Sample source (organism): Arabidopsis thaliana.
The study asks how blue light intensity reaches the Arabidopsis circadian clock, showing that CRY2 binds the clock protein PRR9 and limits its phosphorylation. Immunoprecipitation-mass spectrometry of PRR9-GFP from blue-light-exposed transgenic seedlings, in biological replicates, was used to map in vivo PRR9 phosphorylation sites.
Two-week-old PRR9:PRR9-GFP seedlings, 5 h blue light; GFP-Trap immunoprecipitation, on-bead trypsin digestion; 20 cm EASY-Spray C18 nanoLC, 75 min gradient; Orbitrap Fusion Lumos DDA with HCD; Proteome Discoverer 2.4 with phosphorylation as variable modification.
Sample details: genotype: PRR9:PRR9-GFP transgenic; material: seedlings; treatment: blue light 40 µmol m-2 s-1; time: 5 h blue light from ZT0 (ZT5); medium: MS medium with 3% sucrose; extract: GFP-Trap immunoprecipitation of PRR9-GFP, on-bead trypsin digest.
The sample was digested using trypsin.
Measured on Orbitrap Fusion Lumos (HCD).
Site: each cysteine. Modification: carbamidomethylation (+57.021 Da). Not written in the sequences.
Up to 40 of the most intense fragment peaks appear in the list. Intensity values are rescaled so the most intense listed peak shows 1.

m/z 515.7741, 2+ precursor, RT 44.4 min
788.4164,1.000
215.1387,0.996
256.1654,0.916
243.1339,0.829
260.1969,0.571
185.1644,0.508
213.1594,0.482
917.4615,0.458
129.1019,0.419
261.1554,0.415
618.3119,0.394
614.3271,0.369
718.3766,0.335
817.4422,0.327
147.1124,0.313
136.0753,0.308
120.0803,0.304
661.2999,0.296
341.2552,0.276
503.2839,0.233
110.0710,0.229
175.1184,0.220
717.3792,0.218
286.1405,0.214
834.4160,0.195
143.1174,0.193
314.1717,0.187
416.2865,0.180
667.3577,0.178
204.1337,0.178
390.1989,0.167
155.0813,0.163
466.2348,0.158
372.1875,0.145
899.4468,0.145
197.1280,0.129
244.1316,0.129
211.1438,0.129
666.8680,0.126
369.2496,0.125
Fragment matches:
ion	m/z
y1 +K	147.1124
y2 +N	261.1554
y3 +E	390.1989
y4 +L	503.2839
y5 +D	618.3119
y6 +V	717.3792
y7 +A	788.4164
y8 +E	917.4615
b2 +IE	243.1339
b3 +A	314.1717
y1-18	129.1019
y2-17	244.1316
y3-18	372.1875
y8-18	899.4468
a2	215.1387
int(AVD)	286.1405
Proposed sequence: IEAVDLENK (99%)
Monoisotopic mass: 1029.5342 Da
Precursor error: -0.6 ppm
Explained intensity: 48%
Cleavages seen: 8 of 8
Precursor neutral mass: 1029.534 Da
Stretches of unproven order: none